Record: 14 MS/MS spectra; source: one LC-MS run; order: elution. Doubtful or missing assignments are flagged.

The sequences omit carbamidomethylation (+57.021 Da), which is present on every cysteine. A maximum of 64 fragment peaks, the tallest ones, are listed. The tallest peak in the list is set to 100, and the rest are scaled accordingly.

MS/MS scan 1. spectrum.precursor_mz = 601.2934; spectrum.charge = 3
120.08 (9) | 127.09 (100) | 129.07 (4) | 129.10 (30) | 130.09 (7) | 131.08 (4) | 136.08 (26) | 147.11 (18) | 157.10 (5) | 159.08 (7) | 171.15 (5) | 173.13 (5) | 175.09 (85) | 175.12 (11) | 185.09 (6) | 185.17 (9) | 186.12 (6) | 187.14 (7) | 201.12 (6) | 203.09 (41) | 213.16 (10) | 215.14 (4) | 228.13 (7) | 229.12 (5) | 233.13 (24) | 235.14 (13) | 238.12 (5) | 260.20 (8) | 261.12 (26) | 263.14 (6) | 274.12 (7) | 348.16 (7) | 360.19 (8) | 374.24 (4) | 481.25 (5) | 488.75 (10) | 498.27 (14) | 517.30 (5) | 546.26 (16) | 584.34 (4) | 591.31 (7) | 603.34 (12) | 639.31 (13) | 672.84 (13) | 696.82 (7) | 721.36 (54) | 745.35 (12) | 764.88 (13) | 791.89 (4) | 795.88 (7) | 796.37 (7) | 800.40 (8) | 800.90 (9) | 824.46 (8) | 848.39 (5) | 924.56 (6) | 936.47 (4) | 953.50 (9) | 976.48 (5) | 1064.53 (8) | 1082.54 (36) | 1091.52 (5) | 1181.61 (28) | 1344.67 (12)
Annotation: no ion series assigned
Call: no confident match

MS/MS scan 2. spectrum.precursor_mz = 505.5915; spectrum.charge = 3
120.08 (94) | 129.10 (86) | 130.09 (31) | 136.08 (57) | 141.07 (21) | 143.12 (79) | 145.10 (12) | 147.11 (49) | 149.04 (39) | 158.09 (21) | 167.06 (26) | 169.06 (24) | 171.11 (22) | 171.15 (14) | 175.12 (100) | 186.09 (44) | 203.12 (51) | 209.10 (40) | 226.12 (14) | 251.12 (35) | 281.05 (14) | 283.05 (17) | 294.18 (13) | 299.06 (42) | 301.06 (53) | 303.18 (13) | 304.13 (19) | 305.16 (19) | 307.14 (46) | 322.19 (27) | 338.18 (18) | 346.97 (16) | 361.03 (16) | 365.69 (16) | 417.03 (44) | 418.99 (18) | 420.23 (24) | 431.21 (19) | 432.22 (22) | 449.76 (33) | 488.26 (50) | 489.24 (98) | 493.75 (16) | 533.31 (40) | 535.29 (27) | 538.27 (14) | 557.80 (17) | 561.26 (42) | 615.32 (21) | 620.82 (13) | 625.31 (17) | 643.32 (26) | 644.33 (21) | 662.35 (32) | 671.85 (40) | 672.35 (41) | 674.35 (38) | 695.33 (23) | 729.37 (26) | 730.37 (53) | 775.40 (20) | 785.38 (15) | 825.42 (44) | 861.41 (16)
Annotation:
120.08  imm. F
158.09  y1-17
175.12  y1
209.10  b2
303.18  y2
322.19  b3
338.18  internal HIS
432.22  y3
538.27  b5-18
561.26  y4
625.31  b6-18
643.32  b6
674.35  y5
775.40  y6
Call: AHISFSPTLEQ[Deamidated]QR
Chance of being right: 90%
Alternative assignments: AHISFSPTLEQQ[Deamidated]R - 10%
The fragments leave the site open.

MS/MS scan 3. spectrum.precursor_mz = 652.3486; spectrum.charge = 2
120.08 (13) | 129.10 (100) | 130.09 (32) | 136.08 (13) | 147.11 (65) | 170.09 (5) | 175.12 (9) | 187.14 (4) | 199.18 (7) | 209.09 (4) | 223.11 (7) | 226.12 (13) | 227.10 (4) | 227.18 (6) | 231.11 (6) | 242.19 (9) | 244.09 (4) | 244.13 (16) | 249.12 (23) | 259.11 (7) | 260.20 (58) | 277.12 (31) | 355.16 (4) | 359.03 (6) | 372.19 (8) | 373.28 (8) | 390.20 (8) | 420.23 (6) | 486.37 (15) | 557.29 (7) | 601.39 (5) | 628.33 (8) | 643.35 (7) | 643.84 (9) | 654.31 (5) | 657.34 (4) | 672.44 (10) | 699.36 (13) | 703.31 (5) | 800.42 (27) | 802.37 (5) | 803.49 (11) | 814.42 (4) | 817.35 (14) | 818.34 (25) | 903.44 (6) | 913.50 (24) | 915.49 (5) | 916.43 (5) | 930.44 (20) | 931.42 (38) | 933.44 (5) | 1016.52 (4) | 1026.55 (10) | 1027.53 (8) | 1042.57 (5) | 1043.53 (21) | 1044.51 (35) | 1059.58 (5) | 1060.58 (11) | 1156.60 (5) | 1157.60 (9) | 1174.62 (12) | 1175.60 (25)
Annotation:
129.10  y1-18
130.09  y1-17
147.11  y1
199.18  internal LI-28
226.12  b2-18
227.10  b2-17
227.18  internal LI
242.19  y2-18
244.09  internal DQ
244.13  b2
260.20  y2
355.16  b3-17
372.19  b3
373.28  y3
486.37  y4
601.39  y5
643.35  p-18^2+
643.84  p-17^2+
672.44  y6
703.31  b6
818.34  b7
915.49  y8-17
931.42  b8
1016.52  a9
1042.57  y9-18
1043.53  y9-17
1044.51  b9
1060.58  y9
1157.60  b10
1175.60  y10
Call: KDQQ[Deamidated]MADLILK
Chance of being right: 80%
Alternative assignments: KDQ[Deamidated]QMADLILK - 10%
The fragments leave the site open.

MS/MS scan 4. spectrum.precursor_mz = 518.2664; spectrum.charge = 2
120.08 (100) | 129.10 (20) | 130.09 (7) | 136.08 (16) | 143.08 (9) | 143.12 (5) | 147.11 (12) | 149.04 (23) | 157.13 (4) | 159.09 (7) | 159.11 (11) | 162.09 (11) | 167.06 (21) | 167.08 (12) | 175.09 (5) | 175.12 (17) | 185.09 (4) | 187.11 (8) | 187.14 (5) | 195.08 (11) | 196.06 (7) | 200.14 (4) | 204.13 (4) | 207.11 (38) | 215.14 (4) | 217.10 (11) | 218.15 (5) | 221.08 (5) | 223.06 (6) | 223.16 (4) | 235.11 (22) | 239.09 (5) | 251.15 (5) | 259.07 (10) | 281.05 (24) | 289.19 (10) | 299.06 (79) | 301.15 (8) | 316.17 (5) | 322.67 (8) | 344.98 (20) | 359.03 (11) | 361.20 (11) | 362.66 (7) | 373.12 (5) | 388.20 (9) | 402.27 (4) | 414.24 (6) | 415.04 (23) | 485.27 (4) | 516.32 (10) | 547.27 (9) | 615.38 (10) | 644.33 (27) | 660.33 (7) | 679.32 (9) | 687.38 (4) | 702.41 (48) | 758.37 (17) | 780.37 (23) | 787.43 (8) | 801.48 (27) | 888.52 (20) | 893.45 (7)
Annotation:
129.10  y1-18
130.09  y1-17
143.08  b2
147.11  y1
159.09  imm. W
187.11  y2-17
204.13  y2
388.20  y3-18
679.32  y5
780.37  y6
893.45  y7
Call: AAITSWW[Oxidation]GK
Chance of being right: 30%
Alternative assignments: AAITSW[Oxidation]WGK - 10%
The fragments leave the site open.

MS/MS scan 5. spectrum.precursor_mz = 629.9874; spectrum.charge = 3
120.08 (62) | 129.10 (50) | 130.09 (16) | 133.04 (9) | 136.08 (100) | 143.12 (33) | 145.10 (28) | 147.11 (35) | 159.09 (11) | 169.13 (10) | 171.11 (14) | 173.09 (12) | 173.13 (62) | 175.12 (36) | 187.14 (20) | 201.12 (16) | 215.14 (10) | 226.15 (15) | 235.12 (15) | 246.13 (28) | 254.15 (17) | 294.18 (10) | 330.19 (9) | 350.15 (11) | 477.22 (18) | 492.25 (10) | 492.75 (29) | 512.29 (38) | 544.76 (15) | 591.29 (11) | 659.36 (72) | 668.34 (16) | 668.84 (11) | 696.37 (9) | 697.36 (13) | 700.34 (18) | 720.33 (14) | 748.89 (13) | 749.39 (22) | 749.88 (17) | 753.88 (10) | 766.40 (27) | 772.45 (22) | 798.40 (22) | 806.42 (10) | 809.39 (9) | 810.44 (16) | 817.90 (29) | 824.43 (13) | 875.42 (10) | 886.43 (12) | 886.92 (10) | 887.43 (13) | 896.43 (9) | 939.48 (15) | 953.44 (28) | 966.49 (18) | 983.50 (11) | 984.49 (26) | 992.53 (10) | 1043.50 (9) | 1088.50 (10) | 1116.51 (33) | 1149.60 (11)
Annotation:
120.08  imm. F
136.08  imm. Y
175.12  y1
226.15  a2
254.15  b2
330.19  y5^2+
477.22  b8^2+
512.29  y4
659.36  y5
696.37  y11^2+
753.88  y12^2+
772.45  y6
809.39  y13-17^2+
817.90  y13^2+
896.43  b7
953.44  b8
992.53  y8
1116.51  b9
Call: [Delta:H(2)C(2)]-INQDRQDGYIFSLHR
Chance of being right: 80%
Alternative assignments: none close

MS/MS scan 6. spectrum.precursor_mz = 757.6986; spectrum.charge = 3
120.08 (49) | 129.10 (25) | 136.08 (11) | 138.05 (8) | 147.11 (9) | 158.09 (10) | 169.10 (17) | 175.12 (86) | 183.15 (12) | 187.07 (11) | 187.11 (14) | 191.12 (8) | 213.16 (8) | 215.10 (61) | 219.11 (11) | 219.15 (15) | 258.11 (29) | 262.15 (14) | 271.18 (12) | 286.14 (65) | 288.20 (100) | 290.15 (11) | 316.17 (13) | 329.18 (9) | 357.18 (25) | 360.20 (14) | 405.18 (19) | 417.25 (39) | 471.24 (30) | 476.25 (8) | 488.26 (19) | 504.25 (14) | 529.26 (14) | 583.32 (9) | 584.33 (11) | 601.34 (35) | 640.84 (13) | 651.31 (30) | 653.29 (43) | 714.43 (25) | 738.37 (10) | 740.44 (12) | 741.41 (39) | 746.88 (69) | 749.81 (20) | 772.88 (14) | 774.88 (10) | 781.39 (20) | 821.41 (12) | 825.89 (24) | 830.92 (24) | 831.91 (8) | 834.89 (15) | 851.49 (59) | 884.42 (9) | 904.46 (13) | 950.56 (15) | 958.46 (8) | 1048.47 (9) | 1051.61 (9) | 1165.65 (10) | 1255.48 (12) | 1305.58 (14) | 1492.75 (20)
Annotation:
120.08  imm. F
158.09  y1-17
175.12  y1
187.07  internal DA
187.11  a2
191.12  internal AF-28
215.10  b2
219.11  internal AF
258.11  internal DAA
286.14  b3
290.15  internal AAF
329.18  a4
357.18  b4
360.20  y3
405.18  internal DAAF
488.26  y4
504.25  b5
583.32  y10^2+
601.34  y5
640.84  y11^2+
714.43  y6
825.89  y14-18^2+
834.89  y14^2+
851.49  y7
884.42  y15^2+
950.56  y8
1051.61  y9
1165.65  y10
Call: VDAAFVCP[Oxidation]DDNTVHIIQGQR
Chance of being right: 25%
Alternative assignments: none close

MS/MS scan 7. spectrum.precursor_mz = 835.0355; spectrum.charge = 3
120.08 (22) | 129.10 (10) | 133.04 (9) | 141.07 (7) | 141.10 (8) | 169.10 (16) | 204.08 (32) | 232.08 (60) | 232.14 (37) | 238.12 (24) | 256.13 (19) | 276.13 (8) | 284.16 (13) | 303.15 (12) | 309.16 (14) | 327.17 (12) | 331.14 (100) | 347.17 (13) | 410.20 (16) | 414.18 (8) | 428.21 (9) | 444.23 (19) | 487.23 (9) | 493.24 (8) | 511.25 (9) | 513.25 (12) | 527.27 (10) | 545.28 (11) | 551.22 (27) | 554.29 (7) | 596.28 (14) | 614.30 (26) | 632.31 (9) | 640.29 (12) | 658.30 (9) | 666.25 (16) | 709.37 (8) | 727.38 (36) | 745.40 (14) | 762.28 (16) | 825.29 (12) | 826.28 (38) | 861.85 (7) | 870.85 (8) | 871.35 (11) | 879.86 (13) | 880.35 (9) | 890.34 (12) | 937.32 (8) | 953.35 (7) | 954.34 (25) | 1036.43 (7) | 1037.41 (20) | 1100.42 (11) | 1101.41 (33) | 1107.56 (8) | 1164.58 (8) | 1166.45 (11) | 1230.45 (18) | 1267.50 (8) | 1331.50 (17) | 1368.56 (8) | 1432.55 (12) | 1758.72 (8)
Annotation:
120.08  imm. F
133.04  a1
141.10  internal PA-28
169.10  internal PA
204.08  a2
232.08  b2
232.14  y2
238.12  internal PAS-18
256.13  internal PAS
276.13  internal FQ
303.15  a3
327.17  internal PASA
331.14  b3
347.17  y3
428.21  internal PASAT
444.23  b4
487.23  y5-64
527.27  b5-18
545.28  b5
551.22  y5
614.30  b6-18
632.31  b6
666.25  y6
727.38  b7-18
745.40  b7
762.28  y7-64
826.28  y7
870.85  y16-18^2+
871.35  y16-17^2+
879.86  y16^2+
890.34  y8-64
937.32  y8-17
954.34  y8
1037.41  y9-64
1101.41  y9
1166.45  y10-64
1230.45  y10
1267.50  y11-64
1331.50  y11
1368.56  y12-64
1432.55  y12
1758.72  y16
Call: CAVITSIPASATTEFQCN[Deamidated]GM[Oxidation]DGR
Chance of being right: 99%
Alternative assignments: none close

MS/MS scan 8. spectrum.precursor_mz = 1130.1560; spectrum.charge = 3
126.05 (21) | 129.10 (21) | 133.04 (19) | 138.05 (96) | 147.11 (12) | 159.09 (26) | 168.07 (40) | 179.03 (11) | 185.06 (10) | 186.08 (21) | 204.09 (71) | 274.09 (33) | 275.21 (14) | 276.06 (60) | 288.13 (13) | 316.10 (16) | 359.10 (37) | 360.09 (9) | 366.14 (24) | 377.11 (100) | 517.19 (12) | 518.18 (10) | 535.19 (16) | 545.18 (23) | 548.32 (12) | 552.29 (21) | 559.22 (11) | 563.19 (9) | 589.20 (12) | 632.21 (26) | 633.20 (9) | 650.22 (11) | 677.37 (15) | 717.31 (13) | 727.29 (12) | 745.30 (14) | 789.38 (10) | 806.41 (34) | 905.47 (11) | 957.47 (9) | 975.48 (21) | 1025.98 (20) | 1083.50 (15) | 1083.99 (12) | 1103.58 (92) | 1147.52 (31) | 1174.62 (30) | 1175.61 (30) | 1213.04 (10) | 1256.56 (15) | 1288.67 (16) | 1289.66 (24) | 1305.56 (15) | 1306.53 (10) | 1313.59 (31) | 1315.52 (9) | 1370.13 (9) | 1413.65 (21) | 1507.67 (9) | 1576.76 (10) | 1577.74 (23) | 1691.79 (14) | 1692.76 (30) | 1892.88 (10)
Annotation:
129.10  y1-18
133.04  a1
147.11  y1
159.09  imm. W
275.21  y2
276.06  b2
288.13  internal TW
359.10  b3-18
377.11  b3
535.19  a4
545.18  b4-18
548.32  y4
552.29  y9^2+
563.19  b4
632.21  b5-18
650.22  b5
677.37  y5
745.30  b6-18
789.38  y13^2+
806.41  y6
905.47  y7
1025.98  y18^2+
1083.50  y19^2+
1103.58  y9
1147.52  y21^2+
1174.62  y10
1213.04  y22^2+
1256.56  y23^2+
1289.66  y11
1313.59  y24^2+
1370.13  y25^2+
1413.65  y26^2+
1577.74  y13
1692.76  y14
1892.88  y16
Call: CDTWSINSMGADGTTVDCQN[Deamidated]APTVEECLKK
Chance of being right: 60%
Alternative assignments: CDTWSINSMGADGTTVDCQ[Deamidated]NAPTVEECLKK - 35%
The fragments leave the site open.

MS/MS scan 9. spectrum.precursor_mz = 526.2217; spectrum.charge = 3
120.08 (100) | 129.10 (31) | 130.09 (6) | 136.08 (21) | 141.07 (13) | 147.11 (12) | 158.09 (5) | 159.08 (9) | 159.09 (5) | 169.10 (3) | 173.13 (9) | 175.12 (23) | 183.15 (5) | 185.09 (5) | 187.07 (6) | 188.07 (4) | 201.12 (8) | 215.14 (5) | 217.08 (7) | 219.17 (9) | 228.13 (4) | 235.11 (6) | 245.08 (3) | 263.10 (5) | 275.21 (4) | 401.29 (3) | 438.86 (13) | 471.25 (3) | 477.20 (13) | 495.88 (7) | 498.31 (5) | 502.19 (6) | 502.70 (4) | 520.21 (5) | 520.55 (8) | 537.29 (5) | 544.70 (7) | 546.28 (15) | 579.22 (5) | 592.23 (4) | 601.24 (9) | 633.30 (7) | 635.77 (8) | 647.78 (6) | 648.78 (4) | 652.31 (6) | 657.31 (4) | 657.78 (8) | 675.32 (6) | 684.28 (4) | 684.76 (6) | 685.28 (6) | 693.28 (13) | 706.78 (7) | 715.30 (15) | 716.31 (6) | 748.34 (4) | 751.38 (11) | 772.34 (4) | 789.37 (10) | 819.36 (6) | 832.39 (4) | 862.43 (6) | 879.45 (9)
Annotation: no ion series assigned
Call: unidentified

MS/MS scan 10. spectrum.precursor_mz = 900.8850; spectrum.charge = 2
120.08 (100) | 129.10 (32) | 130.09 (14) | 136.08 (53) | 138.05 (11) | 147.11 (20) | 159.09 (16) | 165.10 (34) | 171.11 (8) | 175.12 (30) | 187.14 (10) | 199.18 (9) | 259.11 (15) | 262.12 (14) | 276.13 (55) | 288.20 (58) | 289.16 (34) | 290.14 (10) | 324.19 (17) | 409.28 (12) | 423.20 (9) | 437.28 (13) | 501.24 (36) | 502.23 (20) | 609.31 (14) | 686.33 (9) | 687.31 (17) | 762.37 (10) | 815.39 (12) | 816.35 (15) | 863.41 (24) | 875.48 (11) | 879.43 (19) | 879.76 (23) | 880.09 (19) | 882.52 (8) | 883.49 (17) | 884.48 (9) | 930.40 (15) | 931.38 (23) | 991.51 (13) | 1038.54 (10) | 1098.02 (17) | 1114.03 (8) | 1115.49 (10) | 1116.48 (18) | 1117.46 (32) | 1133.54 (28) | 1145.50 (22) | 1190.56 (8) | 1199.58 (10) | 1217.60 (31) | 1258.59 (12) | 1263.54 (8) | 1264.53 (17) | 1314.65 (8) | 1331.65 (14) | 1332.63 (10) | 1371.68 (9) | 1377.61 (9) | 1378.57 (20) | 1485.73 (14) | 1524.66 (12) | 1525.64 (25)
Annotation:
120.08  imm. F
159.09  imm. W
175.12  y1
259.11  b2-17
276.13  b2
289.16  y2
423.20  b3
501.24  y4
687.31  y6
816.35  y7
931.38  y8
1117.46  y9
1264.53  y10
1378.57  y11
1525.64  y12
Call: FQFNFWDEGQ[Deamidated]PDNR
Chance of being right: 90%
Alternative assignments: none close

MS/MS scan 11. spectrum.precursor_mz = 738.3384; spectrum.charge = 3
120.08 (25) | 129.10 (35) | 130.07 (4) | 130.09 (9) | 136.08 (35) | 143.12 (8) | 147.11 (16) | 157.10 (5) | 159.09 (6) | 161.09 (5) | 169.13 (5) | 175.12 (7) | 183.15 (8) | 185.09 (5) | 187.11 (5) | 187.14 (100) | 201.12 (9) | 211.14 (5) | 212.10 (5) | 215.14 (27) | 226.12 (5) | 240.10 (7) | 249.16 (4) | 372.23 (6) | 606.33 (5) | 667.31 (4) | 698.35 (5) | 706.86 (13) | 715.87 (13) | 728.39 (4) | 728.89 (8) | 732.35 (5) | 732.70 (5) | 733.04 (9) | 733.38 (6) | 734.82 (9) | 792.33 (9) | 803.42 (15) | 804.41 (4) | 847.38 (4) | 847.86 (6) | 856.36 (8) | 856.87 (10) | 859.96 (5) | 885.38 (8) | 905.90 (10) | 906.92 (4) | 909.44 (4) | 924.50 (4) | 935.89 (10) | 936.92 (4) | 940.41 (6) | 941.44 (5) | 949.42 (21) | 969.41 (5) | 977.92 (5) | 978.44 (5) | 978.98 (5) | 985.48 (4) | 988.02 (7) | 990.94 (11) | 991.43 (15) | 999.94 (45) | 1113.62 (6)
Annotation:
120.08  imm. F
129.10  y1-18
130.09  y1-17
136.08  imm. Y
147.11  y1
187.11  internal SV
187.14  a2
201.12  y2-17
215.14  b2
226.12  internal GPA
372.23  y4
606.33  y6
792.33  y14^2+
847.86  y15-17^2+
856.36  y15^2+
856.87  y15^2+ iso1
905.90  y16^2+
940.41  y17-18^2+
949.42  y17^2+
990.94  y18-18^2+
991.43  y18-17^2+
999.94  y18^2+
Call: TLTSVQDFNLFSSEAYGPAK with a calcium ion in place of two protons (+37.947 Da) (unlocalised)
Chance of being right: 40%
Alternative assignments: none close

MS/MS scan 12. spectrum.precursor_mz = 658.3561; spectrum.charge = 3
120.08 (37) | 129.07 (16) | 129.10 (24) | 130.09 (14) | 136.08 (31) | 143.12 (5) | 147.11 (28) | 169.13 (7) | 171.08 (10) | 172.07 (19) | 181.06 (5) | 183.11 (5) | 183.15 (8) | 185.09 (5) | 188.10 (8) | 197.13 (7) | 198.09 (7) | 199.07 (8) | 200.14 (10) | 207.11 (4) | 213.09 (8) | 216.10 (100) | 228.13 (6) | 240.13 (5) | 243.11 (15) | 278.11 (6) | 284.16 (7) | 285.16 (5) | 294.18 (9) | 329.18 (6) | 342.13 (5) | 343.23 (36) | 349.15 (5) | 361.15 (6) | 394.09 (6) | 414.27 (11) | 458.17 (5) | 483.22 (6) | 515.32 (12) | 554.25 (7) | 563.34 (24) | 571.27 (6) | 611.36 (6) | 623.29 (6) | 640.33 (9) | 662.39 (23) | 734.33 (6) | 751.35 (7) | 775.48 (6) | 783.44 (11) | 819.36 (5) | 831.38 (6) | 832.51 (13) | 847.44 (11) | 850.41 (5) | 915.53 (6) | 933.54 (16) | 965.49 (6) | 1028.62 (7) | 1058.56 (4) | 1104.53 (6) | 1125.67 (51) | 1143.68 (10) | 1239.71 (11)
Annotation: no ion series assigned
Call: none found

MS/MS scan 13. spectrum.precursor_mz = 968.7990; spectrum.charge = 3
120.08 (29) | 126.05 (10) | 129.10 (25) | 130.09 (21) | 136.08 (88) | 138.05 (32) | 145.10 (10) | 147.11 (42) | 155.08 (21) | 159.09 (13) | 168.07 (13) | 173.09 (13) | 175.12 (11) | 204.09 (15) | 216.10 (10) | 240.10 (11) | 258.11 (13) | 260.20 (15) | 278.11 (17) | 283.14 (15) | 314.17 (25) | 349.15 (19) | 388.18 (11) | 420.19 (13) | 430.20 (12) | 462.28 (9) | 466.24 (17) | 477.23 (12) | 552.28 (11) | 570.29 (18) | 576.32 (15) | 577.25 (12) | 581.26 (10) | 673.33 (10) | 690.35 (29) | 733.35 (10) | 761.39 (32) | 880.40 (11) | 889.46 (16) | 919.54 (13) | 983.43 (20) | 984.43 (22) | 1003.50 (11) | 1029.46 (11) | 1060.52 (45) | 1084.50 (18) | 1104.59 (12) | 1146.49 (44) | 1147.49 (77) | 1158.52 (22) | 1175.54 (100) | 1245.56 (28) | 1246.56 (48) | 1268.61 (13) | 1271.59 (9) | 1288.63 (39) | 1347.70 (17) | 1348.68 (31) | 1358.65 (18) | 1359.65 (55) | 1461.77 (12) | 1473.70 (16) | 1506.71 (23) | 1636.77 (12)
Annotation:
120.08  imm. F
129.10  y1-18
130.09  y1-17
136.08  imm. Y
145.10  a2
147.11  y1
155.08  b2-18
159.09  imm. W
173.09  b2
216.10  internal QS
260.20  y2
278.11  internal YN
283.14  b3-18
349.15  internal AYN
388.18  b4
420.19  internal AYNA
462.28  y3
570.29  b6-18
576.32  y4
673.33  y5-17
690.35  y5
733.35  b7-18
761.39  y6
880.40  b8
889.46  y7
1003.50  y8
1060.52  y9
1084.50  b10
1158.52  y10-17
1175.54  y10
1268.61  b12
1271.59  y11-17
1288.63  y11
1359.65  y12
1473.70  y13
1636.77  y14
Call: ATQSSLYEFGIAYNAIDGNQANNW[Oxidation]IK
Chance of being right: 90%
Alternative assignments: none close

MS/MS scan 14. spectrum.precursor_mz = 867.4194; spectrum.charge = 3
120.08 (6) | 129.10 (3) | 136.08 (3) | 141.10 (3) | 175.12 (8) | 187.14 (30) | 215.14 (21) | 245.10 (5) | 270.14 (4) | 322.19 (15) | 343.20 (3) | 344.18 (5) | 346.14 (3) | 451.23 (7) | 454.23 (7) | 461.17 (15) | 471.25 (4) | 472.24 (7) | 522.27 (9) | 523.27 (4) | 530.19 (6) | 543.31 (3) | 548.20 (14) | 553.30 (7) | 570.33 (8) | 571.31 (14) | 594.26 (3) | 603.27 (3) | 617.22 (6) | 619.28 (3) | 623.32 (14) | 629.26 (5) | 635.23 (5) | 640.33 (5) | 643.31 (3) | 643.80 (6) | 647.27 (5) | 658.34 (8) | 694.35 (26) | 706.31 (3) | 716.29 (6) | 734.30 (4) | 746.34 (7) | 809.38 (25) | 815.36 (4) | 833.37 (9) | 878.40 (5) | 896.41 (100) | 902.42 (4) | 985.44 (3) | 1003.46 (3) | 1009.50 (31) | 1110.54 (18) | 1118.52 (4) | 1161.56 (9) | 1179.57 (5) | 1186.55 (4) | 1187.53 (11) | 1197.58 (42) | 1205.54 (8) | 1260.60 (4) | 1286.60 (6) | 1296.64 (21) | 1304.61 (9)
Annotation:
120.08  imm. F
175.12  y1
187.14  a2
215.14  b2
245.10  internal PM[Oxidation]
322.19  y2
344.18  b3
346.14  internal PM[Oxidation]T
451.23  y3
454.23  b5-18
461.17  internal PM[Oxidation]TD
472.24  b5
522.27  y4
543.31  a6
548.20  internal PM[Oxidation]TDS
553.30  b6-18
571.31  b6
623.32  y5
640.33  b7-18
647.27  internal PM[Oxidation]TDSV
658.34  b7
694.35  y6
809.38  y7
878.40  y8-18
896.41  y8
902.42  b9
1009.50  y9
1110.54  y10
1179.57  y11-18
1187.53  b12-18
1197.58  y11
1205.54  b12
1286.60  b13-18
1296.64  y12
1304.61  b13
Call: TLQ[Deamidated]GAVSPM[Oxidation]TDSVVSTISDATAEFR
Chance of being right: 90%
Alternative assignments: none close

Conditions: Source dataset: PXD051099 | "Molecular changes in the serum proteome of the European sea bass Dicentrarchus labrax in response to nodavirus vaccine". Sample organism: Dicentrarchus labrax. Sample conditions: material: blood serum. The peptides come from proteins digested with trypsin. Measurements were performed with Orbitrap Exploris 480 as the instrument.